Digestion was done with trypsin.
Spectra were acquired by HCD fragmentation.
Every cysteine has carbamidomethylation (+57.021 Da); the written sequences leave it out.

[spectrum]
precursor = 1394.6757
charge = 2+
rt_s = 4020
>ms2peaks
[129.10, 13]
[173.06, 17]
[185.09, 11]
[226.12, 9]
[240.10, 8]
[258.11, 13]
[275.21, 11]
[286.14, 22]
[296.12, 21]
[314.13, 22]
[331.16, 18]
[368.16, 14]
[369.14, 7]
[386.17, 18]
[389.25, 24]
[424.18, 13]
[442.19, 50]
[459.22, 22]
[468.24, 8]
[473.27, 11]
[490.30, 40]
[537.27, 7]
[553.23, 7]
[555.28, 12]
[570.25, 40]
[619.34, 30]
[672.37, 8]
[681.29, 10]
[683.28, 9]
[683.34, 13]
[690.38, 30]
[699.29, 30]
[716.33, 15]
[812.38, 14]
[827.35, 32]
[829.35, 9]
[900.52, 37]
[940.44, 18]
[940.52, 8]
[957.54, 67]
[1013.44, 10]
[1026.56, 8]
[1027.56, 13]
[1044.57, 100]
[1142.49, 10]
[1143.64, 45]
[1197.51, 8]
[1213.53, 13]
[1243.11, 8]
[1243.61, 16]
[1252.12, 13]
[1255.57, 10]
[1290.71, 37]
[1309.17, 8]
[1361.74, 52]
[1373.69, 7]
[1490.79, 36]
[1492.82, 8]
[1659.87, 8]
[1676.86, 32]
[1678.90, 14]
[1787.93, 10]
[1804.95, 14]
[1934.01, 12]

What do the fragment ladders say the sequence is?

The precursor is at m/z 1394.6757, its charge is 2+, and its neutral mass is 2787.337 Da.

y series read C-terminus first; origin at water plus a proton (19.018):
y2 275.21: +256.19 = maybe K + K
y3 389.25: +114.04 = N
y4 490.30: +101.05 = T
y5 619.34: +129.04 = E
y6 690.38: +71.04 = A
y8 900.52: +210.14 = tentatively L/I + P, order unknown
y9 957.54: +57.02 = G
y10 1044.57: +87.03 = S
y11 1143.64: +99.07 = V
y12 1290.71: +147.07 = F
y13 1361.74: +71.03 = A
y14 1490.79: +129.05 = E
y15 1676.86: +186.07 = W
Between the last y ion and the whole peptide (MH+): 1111.48 = a gap, left open

b ions in order from the N-terminus, measured from a proton (1.007):
b? 173.06: +172.05 = tentatively D + G, order unknown
b? 286.14: +113.08 = L/I

The complement of y 1676.86 lies 826.35 from b 286.14: a gap, left open

These singly charged ions give only part of the sequence: <172.05>L<826.35>WEAFVSG<210.14>AETN<256.19>. Read L as L or I.

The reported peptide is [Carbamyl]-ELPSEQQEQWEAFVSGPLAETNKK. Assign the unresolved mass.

Gap 172.05 -> [Carbamyl]-E (172.048)
Gap 826.35 -> PSEQQEQ (826.346)
Gap 210.14 -> PL (210.137)
Gap 256.19 -> KK (256.190)
The peptide's calculated mass is 2787.335 Da.

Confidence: 99%
Peak identities:
129.10,y1-H2O
173.06,b1
185.09,internal-PS
240.10,internal-EQ-H2O
258.11,internal-EQ
275.21,y2
286.14,b2
296.12,internal-PSE-H2O
314.13,internal-PSE
368.16,internal-EQQ-H2O
386.17,internal-EQQ
389.25,y3
442.19,internal-PSEQ
473.27,y4-NH3
490.30,y4
570.25,internal-PSEQQ
619.34,y5
672.37,y6-H2O
690.38,y6
699.29,internal-PSEQQE
900.52,y8
957.54,y9
1026.56,y10-H2O
1044.57,y10
1143.64,y11
1243.11,y22-H2O++
1243.61,y22-H2O++ 13C
1290.71,y12
1361.74,y13
1490.79,y14
1676.86,y15